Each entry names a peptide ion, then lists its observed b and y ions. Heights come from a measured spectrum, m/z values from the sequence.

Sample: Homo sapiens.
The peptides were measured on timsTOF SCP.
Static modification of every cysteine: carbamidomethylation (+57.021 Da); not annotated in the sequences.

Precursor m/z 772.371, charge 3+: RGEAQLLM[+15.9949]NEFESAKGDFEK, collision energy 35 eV
423.224	59	y3
542.268	57	b5
595.272	48	y5
655.352	13	b6
723.367	22	y6
768.436	50	b7
774.338	81	y13 2+
794.404	48	y7
796.872	94	b14 2+
946.944	100	b17 2+
951.451	42	y16 2+
1010.479	37	y9
1029.515	60	b9
1158.557	39	b10

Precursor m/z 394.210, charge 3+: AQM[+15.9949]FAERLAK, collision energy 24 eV
344.211	94	y6 2+
347.138	30	b3
417.745	44	y7 2+
482.239	61	b8 2+
487.335	76	y4
491.263	64	y8 2+
555.292	72	y9 2+
616.378	66	y5
687.415	100	y6
694.286	29	b6
834.483	53	y7
963.472	58	b8

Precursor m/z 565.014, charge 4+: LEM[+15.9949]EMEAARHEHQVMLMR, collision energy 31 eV
389.209	46	y6 2+
390.169	56	b3
419.243	51	y3
457.739	53	y7 2+
522.260	41	y8 2+
550.284	69	y4
590.789	48	y9 2+
649.352	92	y5
650.252	26	b5
672.290	57	b11 2+
704.358	35	y11 2+
739.877	100	y12 2+
740.819	33	b12 2+
777.411	27	y6
804.398	51	y13 2+
850.332	10	b7
869.919	54	y14 2+
914.470	23	y7
934.440	52	y15 2+
976.445	30	b16 2+
1043.512	40	y8

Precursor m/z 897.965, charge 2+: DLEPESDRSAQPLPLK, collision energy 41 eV
357.250	78	y3
358.161	75	b3
455.214	100	b4
470.334	58	y4
567.386	68	y5
584.256	71	b5
671.288	50	b6
786.315	89	b7
1009.615	96	y9
1100.485	41	b10
1211.674	75	y11
1228.544	18	b11
1437.770	30	y13
1438.681	36	b13

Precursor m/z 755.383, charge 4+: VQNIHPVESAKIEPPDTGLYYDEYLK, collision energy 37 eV
423.260	35	y3
592.320	91	b5
667.330	74	y5
689.373	42	b6
723.391	100	b13 2+
788.441	45	b7
830.393	42	y6
956.992	41	b18 2+
993.456	42	y7
1004.516	47	b9
1013.534	65	b19 2+

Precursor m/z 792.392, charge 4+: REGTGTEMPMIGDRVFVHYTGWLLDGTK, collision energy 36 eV
305.182	69	y3
343.172	60	b3
420.209	42	y4
431.690	48	b8 2+
444.220	80	b4
480.216	47	b9 2+
533.293	75	y5
577.298	52	y10 2+
602.289	45	b6
645.828	100	y11 2+
646.377	42	y6
688.303	6	b13 2+
695.362	69	y12 2+
731.332	41	b7
815.887	77	b15 2+
818.430	64	y14 2+
832.456	34	y7
862.372	32	b8
889.478	36	y8
938.956	68	b17 2+
982.505	77	y17 2+
990.525	31	y9
1007.485	81	b18 2+
1153.094	90	y20 2+
1153.589	58	y10
1317.633	7	b23 2+

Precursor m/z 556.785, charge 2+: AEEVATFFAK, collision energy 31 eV
330.130	93	b3
365.218	60	y3
429.198	24	b4
500.235	20	b5
512.287	34	y4
601.283	21	b6
613.334	88	y5
684.372	100	y6
748.351	13	b7
783.440	39	y7
912.483	65	y8
1041.525	23	y9

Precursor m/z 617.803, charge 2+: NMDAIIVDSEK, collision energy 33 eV
246.091	46	b2
276.155	37	y2
361.118	70	b3
363.187	33	y3
432.155	100	b4
478.214	27	y4
545.239	27	b5
577.283	44	y5
690.367	60	y6
803.451	35	y7
874.488	31	y8
989.515	30	y9
1120.555	9	y10

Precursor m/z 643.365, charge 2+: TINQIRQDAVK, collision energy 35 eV
317.218	100	y3
329.182	30	b3
432.245	25	y4
457.241	47	b4
560.304	32	y5
570.325	43	b5
716.405	85	y6
726.426	49	b6
829.489	30	y7
854.484	18	b7
957.548	12	y8
969.511	10	b8
1040.548	24	b9
1071.591	68	y9
1139.617	30	b10

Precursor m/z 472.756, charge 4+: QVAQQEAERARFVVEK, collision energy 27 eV
375.224	41	y3
555.289	37	b5
567.325	36	y9 2+
602.844	57	y10 2+
621.361	35	y5
667.365	100	y11 2+
731.394	32	y12 2+
795.423	44	y13 2+
830.942	49	y14 2+
871.453	23	b15 2+

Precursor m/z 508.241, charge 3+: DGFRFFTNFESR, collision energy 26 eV
262.151	47	y2
312.150	100	b5 2+
385.685	65	b6 2+
391.194	77	y3
476.225	27	b4
538.262	69	y4
623.294	44	b5
652.305	31	y5
753.353	58	y6
770.362	26	b6
871.410	47	b7
900.421	62	y7

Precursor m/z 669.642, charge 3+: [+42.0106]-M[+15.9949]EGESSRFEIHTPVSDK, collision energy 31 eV
319.096	37	b2
349.172	24	y3
376.117	37	b3
392.203	57	y7 2+
448.745	72	y8 2+
505.160	33	b4
513.267	33	y9 2+
545.293	75	y5
646.341	39	y6
731.817	100	b12 2+
751.884	60	y13 2+
783.400	43	y7
816.405	77	y14 2+
835.325	21	b7
844.916	56	y15 2+
896.484	51	y8
909.437	57	y16 2+
930.907	45	b16 2+
982.393	36	b8
1224.520	28	b10

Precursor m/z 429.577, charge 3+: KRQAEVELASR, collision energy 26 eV
307.174	60	b5 2+
333.188	20	y3
356.709	100	b6 2+
402.217	66	y7 2+
413.262	26	b3
446.272	34	y4
477.772	45	b8 2+
484.299	36	b4
575.315	51	y5
613.342	51	b5
674.383	52	y6
712.410	78	b6
803.426	42	y7
841.453	53	b7

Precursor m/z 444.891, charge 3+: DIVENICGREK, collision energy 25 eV
438.721	79	y7 2+
489.278	27	y4
503.243	100	y8 2+
552.777	41	y9 2+
649.309	77	y5
762.393	36	y6
876.436	28	y7
1005.478	39	y8